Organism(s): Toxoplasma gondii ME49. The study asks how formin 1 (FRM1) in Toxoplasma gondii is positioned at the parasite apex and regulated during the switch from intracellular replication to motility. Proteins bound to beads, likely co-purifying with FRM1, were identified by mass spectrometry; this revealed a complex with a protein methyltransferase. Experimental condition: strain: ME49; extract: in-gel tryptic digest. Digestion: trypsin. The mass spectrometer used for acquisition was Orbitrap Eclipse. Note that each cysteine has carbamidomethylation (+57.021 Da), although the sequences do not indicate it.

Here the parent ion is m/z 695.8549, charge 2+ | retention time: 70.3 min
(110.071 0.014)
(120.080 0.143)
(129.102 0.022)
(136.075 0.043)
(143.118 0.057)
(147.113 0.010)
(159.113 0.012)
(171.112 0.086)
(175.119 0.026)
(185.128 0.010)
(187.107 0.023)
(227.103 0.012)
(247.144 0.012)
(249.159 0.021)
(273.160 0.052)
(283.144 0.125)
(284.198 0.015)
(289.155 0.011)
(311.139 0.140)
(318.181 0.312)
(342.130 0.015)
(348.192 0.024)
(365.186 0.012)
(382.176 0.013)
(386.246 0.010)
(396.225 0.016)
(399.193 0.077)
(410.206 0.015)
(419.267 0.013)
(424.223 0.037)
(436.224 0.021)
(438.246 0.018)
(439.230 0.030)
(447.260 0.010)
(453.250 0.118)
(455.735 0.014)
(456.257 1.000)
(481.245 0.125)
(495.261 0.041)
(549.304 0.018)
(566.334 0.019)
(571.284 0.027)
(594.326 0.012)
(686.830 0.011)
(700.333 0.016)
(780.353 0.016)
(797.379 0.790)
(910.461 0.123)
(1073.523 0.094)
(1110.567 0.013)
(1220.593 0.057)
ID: AVFYIPEDPPSR - near certain, 99%
Theoretical neutral mass: 1389.6929 Da; Error: +1.7 ppm; Matched intensity: 90%; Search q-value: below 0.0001; Organism: Toxoplasma gondii; Measured neutral mass: 1389.695 Da; Order taken from the database: A1-V2, P6-E7, P9-S11
Peak identities:
Imm-F 120.080
Imm-Y 136.075
a2 143.118
b2 171.112
y1 175.119
internal PE 227.103
internal VF 247.144
internal FY-CO 283.144
internal FY 311.139
b3 318.181
internal PED 342.130
y7^2 399.193
internal VFY 410.206
internal FYI 424.223
y4-H2O 438.246
y4-NH3 439.230
a4 453.250
y8^2 455.735
y4 456.257
b4 481.245
a5 566.334
y5 571.284
b5 594.326
y7-NH3 780.353
y7 797.379
y8 910.461
y9 1073.523
y10 1220.593